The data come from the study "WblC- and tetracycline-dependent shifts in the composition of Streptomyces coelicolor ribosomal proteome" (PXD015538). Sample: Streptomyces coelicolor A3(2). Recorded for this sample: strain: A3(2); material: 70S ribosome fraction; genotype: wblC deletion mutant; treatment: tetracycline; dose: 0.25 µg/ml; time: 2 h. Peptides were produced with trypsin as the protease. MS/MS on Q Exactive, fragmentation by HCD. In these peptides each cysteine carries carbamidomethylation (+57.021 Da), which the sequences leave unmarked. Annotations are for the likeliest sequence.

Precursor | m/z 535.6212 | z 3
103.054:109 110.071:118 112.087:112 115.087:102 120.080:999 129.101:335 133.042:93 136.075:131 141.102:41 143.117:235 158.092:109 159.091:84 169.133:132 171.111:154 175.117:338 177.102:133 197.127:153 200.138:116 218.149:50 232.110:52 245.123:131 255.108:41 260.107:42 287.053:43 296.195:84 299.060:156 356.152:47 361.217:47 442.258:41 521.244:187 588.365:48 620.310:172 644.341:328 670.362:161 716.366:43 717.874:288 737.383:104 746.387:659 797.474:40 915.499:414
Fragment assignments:
175.117 y1 +R
361.217 y3 +VS
521.244 y4 +C
620.310 y5 +V
915.499 y8 +PVV
644.341 y11^2 +TDR
717.874 y12^2 +F
746.387 y13^2 +G
171.111 b2 +LG
158.092 y1-NH3
245.123 y2-NH3
737.383 y13-H2O^2
143.117 a2
169.133 int PV-CO
197.127 int PV
296.195 int PVV
112.087 immonium R-NH3
120.080 immonium F
133.042 immonium C(cam)
Peptide: LGFTDRPVVVCVSR (prob. 99%)
Monoisotopic mass: 1603.8504 Da
Precursor mass error: -5.4 ppm
Intensity explained: 71%
Bond coverage: 8 of 13
Species: Streptomyces coelicolor
Measured neutral mass: 1603.842 Da